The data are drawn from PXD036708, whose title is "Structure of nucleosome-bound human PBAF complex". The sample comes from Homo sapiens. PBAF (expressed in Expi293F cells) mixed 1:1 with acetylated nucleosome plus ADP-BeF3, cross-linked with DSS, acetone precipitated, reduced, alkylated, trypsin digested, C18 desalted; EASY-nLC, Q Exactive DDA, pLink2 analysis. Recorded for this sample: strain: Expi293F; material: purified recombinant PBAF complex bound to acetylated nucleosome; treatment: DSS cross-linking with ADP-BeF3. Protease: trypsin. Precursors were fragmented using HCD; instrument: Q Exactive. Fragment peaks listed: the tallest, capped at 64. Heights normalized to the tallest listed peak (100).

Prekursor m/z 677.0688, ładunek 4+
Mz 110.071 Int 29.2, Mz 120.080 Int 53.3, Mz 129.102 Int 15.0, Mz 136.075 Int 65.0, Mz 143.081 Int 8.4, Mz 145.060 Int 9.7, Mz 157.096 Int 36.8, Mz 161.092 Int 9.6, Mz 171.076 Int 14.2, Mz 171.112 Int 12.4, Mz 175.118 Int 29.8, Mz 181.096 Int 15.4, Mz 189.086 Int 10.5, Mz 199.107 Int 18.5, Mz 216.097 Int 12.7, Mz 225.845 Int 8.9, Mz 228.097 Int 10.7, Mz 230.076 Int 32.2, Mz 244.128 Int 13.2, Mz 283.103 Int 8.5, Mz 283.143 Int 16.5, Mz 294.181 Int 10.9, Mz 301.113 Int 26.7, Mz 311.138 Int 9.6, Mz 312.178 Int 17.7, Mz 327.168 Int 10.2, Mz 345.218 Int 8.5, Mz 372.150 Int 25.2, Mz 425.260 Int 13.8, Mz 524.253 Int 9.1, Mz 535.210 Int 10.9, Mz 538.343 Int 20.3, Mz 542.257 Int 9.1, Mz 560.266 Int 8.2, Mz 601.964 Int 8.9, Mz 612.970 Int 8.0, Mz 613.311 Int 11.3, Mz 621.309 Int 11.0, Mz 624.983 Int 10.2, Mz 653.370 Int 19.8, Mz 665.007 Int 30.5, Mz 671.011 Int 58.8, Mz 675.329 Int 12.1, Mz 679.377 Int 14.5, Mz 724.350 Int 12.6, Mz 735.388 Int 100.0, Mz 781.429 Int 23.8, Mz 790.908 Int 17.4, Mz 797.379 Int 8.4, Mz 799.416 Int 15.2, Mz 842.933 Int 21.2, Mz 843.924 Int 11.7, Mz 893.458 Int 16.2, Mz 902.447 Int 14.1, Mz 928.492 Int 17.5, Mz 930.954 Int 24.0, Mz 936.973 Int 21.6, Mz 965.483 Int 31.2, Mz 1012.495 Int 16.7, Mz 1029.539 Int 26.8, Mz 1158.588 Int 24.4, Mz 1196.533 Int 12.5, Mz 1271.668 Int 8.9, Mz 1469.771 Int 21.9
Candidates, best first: {"[+57.0215]-DGAAYFYGPIFIHPEETEHEPTK": 0.25, "D[+57.0215]GAAYFYGPIFIHPEETEHEPTK": 0.10, "another sequence or form": 0.65}
Neutral mass: 2704.246 Da
Marked peaks, taking the likeliest candidate:
110.071,Imm-H
120.080,Imm-F
129.102,y1-H2O
136.075,Imm-Y
145.060,a1
230.076,b2
283.103,b3-H2O
301.113,b3
372.150,b4
535.210,b5
601.964,y15+++
675.329,y17+++
724.350,y18+++
797.379,y13++
902.447,y15++
930.954,y16++
1012.495,y17++
1196.533,y10